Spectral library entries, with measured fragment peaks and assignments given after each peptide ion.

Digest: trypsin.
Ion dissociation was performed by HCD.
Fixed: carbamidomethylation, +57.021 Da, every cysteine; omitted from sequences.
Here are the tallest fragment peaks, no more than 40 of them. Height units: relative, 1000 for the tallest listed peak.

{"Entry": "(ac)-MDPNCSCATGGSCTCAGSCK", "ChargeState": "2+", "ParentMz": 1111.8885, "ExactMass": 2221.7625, "moz": [152.056,163.060,168.065,186.076,204.086,212.103,229.129,274.092,292.102,307.143,366.139,372.132,394.175,451.196,459.164,522.233,656.233,660.210,682.263,783.309,917.432,917.765,918.098,925.950,943.341,967.847,1014.797,1015.130,1025.360,1030.370,1048.003,1079.358,1087.394,1102.885,1144.416,1193.572,1245.463,1316.500,1476.531,1563.557], "abundance": [143,203,441,418,1000,435,113,365,119,302,440,191,188,439,110,329,122,243,251,191,142,216,115,239,171,734,222,153,558,163,165,114,231,181,696,153,434,267,222,222], "ann": ["","","","","","internal-PN","","","","y2","","internal-PNC","y3","y4","internal-PNCS","y5","","b5","y6","y7","","","","","y8","y18^2","","","y19^2","y9","","b9","y10","p-H2O^2","y11","","y12","y13","y14","y15"]}
How sure: 0.99